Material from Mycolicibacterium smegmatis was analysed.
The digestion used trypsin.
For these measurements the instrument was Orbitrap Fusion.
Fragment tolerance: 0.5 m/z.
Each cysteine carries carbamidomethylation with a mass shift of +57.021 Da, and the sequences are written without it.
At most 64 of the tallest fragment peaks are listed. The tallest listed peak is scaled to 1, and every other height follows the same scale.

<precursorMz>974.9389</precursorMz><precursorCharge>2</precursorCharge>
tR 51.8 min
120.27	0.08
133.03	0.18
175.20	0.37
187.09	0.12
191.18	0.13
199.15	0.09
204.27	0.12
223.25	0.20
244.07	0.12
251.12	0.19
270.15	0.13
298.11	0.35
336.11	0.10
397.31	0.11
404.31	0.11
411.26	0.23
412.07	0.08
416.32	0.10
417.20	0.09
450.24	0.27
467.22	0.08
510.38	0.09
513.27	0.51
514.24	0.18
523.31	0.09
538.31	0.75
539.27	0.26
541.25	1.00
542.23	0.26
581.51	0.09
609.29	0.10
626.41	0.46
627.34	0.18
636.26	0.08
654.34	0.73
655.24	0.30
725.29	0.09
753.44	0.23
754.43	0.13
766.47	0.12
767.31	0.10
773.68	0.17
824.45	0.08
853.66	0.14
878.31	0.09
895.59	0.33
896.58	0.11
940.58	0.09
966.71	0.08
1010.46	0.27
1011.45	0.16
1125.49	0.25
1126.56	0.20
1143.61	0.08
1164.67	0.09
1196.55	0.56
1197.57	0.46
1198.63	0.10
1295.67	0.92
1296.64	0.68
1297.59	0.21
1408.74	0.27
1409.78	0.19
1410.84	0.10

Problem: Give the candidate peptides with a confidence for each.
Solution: SGVCHIVADDELDAYER
Estimated probability: 99%

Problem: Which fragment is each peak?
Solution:
ion	m/z
b5	541.25
y11	1295.67
y4	538.31
b6	654.34
y10	1196.55
a5	513.27
y10+i	1197.57
a6	626.41
y1	175.20
y7	895.59
b6+i	655.24
y3-NH3	450.24
y8	1010.46
y12	1408.74
y4+i	539.27
b5+i	542.23
y9	1125.49
b7	753.44
y9+i	1126.56
y12+i	1409.78
y13(2+)	773.68
y8+i	1011.45
y14(2+)	853.66
b7+i	754.43
b3	244.07
y6	766.47
b4	404.31
y7+i	896.58
b5-H2O	523.31
y5-NH3 or b6-H2O	636.26
y3	467.22
b8	824.45

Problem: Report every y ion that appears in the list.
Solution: y1, y3, y4, y6, y7, y8, y9, y10, y11, y12, y13 and y14.

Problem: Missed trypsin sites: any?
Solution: None.

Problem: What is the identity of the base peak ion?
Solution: Ion: b5. m/z: 541.25. Corresponds to the first 5 residues (SGVCH), charge 1+.

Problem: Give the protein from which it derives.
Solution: Propionyl-CoA carboxylase beta chain (MSMEG_4329, A0R0B6), residues 188 to 204.